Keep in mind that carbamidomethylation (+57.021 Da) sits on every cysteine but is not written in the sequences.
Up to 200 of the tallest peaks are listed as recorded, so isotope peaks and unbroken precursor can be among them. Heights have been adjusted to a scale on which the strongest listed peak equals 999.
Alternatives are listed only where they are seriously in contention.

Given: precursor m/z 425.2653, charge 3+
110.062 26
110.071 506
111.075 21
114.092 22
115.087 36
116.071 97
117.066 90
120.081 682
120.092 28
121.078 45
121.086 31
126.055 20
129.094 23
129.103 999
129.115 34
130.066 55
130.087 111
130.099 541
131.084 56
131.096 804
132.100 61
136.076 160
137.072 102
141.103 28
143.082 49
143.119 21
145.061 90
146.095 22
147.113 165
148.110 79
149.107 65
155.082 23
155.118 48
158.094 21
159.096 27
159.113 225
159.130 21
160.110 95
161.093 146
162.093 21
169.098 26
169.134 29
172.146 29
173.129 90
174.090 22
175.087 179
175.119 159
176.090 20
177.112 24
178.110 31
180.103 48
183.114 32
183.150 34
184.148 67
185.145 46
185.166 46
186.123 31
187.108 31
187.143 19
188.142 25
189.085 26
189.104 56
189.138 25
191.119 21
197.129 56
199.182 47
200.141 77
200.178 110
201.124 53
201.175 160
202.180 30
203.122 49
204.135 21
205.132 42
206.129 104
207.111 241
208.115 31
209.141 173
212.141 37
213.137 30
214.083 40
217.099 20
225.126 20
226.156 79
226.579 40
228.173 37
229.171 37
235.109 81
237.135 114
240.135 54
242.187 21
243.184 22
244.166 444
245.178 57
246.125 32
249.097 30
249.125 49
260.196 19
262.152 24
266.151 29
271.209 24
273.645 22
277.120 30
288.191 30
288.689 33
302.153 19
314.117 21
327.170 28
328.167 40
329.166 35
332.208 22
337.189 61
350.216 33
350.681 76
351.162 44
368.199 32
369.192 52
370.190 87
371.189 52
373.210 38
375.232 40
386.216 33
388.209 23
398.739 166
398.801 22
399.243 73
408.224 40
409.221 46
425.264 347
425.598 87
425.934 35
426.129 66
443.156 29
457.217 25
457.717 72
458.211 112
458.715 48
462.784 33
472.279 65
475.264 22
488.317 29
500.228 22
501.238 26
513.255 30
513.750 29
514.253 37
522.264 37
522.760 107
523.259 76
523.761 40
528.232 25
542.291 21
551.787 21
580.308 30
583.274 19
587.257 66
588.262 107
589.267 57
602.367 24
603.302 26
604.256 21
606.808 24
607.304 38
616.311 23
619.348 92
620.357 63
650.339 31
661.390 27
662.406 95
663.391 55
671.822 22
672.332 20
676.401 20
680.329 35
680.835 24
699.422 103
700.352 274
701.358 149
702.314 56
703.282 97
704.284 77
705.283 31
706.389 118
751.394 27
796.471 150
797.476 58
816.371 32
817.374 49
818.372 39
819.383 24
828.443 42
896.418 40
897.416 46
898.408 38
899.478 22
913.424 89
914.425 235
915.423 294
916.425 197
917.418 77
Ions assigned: 110.071 immonium H, 425.264 precursor+++, 209.141 a2, 398.739 y7++, 175.119 y1, 796.471 y7, 237.135 b2, 699.422 y6, 425.598 precursor+++ iso1, 399.243 y7++ iso1, 797.476 y7 iso1, 375.232 y3, 425.934 precursor+++ iso2, 129.115 immonium R, 350.216 b3, 462.784 y8++, 288.191 b5++, 488.317 y4, 602.367 y5, 332.208 b3-H2O, 111.075 immonium H iso1, 158.094 y1-NH3
Peptide candidates:
  HVIKPPNLSLR: strong
Chemical formula: C58H100N18O14
Precursor error: +5.8 ppm
Share of listed intensity explained: 15%
Cleavages seen: 8 of 10
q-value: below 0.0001
Observed mass: 1272.774 Da
Residues the ladder does not order: H1-V2, S9-L10

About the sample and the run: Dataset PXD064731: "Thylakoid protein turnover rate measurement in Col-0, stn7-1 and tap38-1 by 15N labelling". organism=Arabidopsis thaliana. Sample details: strain: Col-0; genotype: wild type; treatment: 15N metabolic labelling. Proteolysis: trypsin. Peptides were fragmented with HCD and the spectra were recorded on Orbitrap Exploris 240.